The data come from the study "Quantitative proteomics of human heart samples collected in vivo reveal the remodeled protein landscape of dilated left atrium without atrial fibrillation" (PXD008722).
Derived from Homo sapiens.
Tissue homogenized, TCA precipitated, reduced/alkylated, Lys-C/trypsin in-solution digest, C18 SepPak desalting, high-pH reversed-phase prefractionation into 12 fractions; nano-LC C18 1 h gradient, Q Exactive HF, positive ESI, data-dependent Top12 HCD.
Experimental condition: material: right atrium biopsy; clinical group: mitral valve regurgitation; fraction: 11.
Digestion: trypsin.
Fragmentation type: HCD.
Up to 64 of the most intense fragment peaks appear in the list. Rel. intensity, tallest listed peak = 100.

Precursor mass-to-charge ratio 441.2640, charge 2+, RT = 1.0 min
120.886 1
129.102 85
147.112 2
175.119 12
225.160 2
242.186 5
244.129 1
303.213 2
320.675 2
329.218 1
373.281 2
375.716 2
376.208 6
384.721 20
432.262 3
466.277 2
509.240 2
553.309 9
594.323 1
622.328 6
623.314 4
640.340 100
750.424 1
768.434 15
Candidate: IKSSYKR
Confidence: 0.99
Alternative assignments: none
Modifications: none; Chemical formula: C39H68N12O11; Theoretical neutral mass: 880.5131 Da; Precursor mass error: +0.4 ppm; Share of listed intensity explained: 67%; Source protein: Non-selective voltage-gated ion channel VDAC2 (VDAC2, P45880); Order not shown by the fragments: none
Fragment ions:
ion	m/z
y1	175.12
b2-17	225.16
b2	242.19
y2	303.21
y5(2+)	320.68
b3	329.22
y6-18(2+)	375.72
y6-17(2+)	376.21
y6(2+)	384.72
precursor-18(2+)	432.26
y3	466.28
y4	553.31
y5-18	622.33
y5-17	623.31
y5	640.34
y6-18	750.42
y6	768.43